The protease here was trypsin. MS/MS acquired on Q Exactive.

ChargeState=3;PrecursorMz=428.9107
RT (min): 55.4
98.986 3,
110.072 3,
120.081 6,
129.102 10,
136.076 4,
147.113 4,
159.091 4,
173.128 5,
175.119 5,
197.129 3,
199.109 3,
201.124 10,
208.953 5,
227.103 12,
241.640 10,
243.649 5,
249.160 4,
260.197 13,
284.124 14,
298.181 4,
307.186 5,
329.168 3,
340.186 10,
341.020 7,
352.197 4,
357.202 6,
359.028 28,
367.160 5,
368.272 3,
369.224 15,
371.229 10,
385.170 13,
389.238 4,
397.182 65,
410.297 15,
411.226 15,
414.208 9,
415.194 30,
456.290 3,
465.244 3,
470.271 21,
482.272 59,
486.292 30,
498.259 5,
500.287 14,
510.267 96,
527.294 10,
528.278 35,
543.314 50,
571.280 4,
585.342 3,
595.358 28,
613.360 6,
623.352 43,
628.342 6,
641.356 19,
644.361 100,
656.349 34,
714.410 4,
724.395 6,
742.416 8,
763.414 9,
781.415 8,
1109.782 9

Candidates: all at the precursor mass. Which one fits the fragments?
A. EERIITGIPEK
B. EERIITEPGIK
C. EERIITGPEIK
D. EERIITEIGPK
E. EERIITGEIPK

C

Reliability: 0.99
Assigned peaks: 147.113 (y1), 260.197 (y2), 389.238 (y3), 486.292 (y4), 243.649 (y4++), 543.314 (y5), 644.361 (y6), 415.194 (b3), 528.278 (b4), 641.356 (b5), 742.416 (b6), 129.102 (y1-H2O), 371.229 (y3-H2O), 397.182 (b3-H2O), 510.267 (b4-H2O), 623.352 (b5-H2O), 724.395 (b6-H2O), 781.415 (b7-H2O), 714.410 (a6), 199.109 (int. PE-CO), 227.103 (int. PE), 284.124 (int. GPE), 340.186 (int. PEI), 385.170 (int. TGPE)